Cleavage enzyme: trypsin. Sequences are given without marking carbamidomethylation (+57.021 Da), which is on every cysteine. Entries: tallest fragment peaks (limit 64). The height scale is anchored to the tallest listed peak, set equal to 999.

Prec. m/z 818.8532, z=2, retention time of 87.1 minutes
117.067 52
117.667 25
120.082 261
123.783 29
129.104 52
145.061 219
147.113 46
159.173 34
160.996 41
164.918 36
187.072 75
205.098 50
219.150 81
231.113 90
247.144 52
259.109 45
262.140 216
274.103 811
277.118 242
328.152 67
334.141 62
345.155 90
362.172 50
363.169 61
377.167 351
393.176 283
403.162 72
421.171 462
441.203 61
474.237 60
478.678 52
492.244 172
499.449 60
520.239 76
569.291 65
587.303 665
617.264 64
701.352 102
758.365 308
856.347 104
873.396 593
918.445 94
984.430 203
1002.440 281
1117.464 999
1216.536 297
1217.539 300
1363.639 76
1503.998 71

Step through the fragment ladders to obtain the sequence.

The precursor ion (m/z 818.8532, charge 2+) has a neutral mass of 1635.692 Da.

y series, C-terminal residue first, counted from water plus a proton (19.018):
y1 147.113: +128.095 = K
y2 262.140: +115.027 = D
y3 377.167: +115.027 = D
y5 587.303: +210.136 = a gap (could be L/I + P, in either order)
y6 701.352: +114.049 = N
y7 758.365: +57.013 = G
y8 873.396: +115.031 = maybe D
y9 1002.440: +129.044 = E
y10 1117.464: +115.024 = D
y11 1216.536: +99.072 = V
The last y ion falls 420.16 short of MH+, which corresponds to a gap of unknown composition

b ions read from the N-terminal end; the starting point is a proton (1.007):
b2 145.061: +144.054 = a gap (could be G + S, in either order)
b3 274.103: +129.042 = E
b4 421.171: +147.068 = F
b5 520.239: +99.068 = V

From these steps alone: [gap 144.054]EFVDE[gap 115.031]GN[gap 210.136]DDK.

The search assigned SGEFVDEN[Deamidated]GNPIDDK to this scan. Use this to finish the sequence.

- SG: calculated 144.053, observed 144.054
- N[Deamidated]: calculated 115.027, observed 115.031
- PI: calculated 210.137, observed 210.136
Its calculated mass is 1635.690 Da, and the precursor gives 1635.692.

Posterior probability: 99%
Annotated peaks: 117.067 [a2+]; 120.082 [imm(F)]; 129.104 [y1-H2O+]; 145.061 [b2+]; 147.113 [y1+]; 187.072 [int. GE]; 219.150 [int. FV-CO]; 247.144 [int. FV]; 259.109 [int. EF-H2O]; 262.140 [y2+]; 274.103 [b3+]; 277.118 [int. EF]; 334.141 [int. GEF]; 362.172 [int. FVD]; 377.167 [y3+]; 393.176 [a4+]; 403.162 [b4-H2O+]; 421.171 [b4+]; 492.244 [a5+]; 520.239 [b5+]; 569.291 [y5-H2O+]; 587.303 [y5+]; 617.264 [b6-H2O+]; 701.352 [y6+]; 758.365 [y7+]; 873.396 [y8+]; 984.430 [y9-H2O+]; 1002.440 [y9+]; 1117.464 [y10+]; 1216.536 [y11+]; 1217.539 [y11+ isotope]